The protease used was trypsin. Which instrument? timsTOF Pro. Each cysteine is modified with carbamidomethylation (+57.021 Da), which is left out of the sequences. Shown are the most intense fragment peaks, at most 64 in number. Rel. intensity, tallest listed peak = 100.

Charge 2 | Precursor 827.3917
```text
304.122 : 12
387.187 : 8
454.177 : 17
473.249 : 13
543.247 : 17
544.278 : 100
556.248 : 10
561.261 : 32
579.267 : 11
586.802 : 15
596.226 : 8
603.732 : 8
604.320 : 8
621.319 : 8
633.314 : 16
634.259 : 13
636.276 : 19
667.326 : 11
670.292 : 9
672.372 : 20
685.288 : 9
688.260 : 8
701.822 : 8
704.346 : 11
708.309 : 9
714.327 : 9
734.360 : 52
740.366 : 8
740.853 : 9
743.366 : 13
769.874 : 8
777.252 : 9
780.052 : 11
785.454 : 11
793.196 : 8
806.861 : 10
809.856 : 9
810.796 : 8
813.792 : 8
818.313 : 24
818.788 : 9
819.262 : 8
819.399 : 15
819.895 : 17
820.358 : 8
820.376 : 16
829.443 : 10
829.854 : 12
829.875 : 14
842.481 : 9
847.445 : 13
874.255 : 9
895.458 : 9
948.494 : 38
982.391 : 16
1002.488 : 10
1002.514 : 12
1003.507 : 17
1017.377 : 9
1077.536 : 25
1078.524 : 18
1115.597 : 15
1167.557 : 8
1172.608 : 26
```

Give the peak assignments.
304.122 -> b3-H2O, 544.278 -> y5, 586.802 -> y11²⁺, 634.259 -> b6-H2O, 672.372 -> y6, 740.366 -> y13²⁺, 785.454 -> y7, 842.481 -> y8, 982.391 -> b9, 1002.514 -> y9, 1115.597 -> y10, 1172.608 -> y11

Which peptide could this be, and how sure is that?
SSFCGICGLKPTGNR
Match probability: 99%

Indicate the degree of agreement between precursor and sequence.
The error is -4.5 ppm, given a calculated m/z of 827.3954.

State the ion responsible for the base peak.
That's y5 at m/z 544.278, in other words the last 5 residues (PTGNR), charge 1+.

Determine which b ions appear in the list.
b9.

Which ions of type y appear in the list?
y5, y6, y7, y8, y9, y10, y11 and y13.